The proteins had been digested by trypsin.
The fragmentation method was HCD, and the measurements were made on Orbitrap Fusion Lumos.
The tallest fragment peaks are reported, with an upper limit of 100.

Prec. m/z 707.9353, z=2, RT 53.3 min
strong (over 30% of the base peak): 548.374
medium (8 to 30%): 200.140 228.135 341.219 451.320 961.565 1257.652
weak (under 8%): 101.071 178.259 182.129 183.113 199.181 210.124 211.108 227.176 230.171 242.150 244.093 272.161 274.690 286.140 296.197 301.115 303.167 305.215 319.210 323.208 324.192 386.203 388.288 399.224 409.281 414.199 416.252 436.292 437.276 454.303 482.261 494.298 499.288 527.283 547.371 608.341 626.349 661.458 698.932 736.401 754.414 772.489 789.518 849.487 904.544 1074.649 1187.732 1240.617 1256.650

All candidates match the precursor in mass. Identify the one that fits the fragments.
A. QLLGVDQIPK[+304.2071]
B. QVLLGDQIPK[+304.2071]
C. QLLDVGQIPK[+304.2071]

QVLLGDQIPK[+304.2071], labeled B.

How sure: 99%
Fragment assignments:
  101.071 a1
  199.181 int. LL-28
  200.140 a2
  210.124 b2-18
  211.108 b2-17
  227.176 int. LL
  228.135 b2
  242.150 int. QI
  244.093 int. DQ
  286.140 int. LGD
  301.115 int. GDQ
  305.215 cleaved tag
  323.208 b3-18
  324.192 b3-17
  341.219 b3
  399.224 int. LLGD
  414.199 int. LGDQ
  436.292 b4-18
  437.276 b4-17
  451.320 y1
  454.303 b4
  494.298 b5-17
  548.374 y2
  608.341 b6-18
  626.349 b6
  661.458 y3
  698.932 precursor-18^2
  736.401 b7-18
  754.414 b7
  772.489 y4-17
  789.518 y4
  849.487 b8-18
  904.544 y5
  961.565 y6
  1074.649 y7
  1187.732 y8